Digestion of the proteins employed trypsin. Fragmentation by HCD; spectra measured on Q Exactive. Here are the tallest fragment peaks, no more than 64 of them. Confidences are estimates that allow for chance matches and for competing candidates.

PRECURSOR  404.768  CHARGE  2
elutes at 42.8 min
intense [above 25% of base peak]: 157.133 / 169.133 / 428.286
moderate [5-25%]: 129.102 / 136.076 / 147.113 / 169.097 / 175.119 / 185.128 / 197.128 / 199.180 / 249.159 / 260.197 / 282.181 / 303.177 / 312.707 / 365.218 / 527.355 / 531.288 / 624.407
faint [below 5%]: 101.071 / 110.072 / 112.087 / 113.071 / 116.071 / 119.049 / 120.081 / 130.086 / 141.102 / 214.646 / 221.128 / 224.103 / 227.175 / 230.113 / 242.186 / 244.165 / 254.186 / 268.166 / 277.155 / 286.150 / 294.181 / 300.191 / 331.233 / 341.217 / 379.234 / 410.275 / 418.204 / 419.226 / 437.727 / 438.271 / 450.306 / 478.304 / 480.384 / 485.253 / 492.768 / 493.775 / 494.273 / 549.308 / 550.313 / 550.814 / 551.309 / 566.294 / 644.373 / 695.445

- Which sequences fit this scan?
    LAPVPALK [almost certain]

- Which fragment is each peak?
  147.113 [y1]; 260.197 [y2]; 331.233 [y3]; 428.286 [y4]; 214.646 [y4^2]; 527.355 [y5]; 624.407 [y6]; 312.707 [y6^2]; 695.445 [y7]; 185.128 [b2]; 282.181 [b3]; 478.304 [b5]; 129.102 [y1-H2O]; 130.086 [y1-NH3]; 242.186 [y2-H2O]; 410.275 [y4-H2O]; 157.133 [a2]; 254.186 [a3]; 450.306 [a5]; 141.102 [int. AP-CO]; 169.097 [int. AP]; 169.133 [int. PV-CO]; 197.128 [int. PV]; 268.166 [int. APV]; 294.181 [int. PVP]; 365.218 [int. APVP]

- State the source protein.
  RH13835p (Dmel\CG5746, Q8IGI0), residues 267 to 274.

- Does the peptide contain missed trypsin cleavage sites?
  No site was missed.

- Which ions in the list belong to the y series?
  y1, y2, y3, y4, y5, y6 and y7.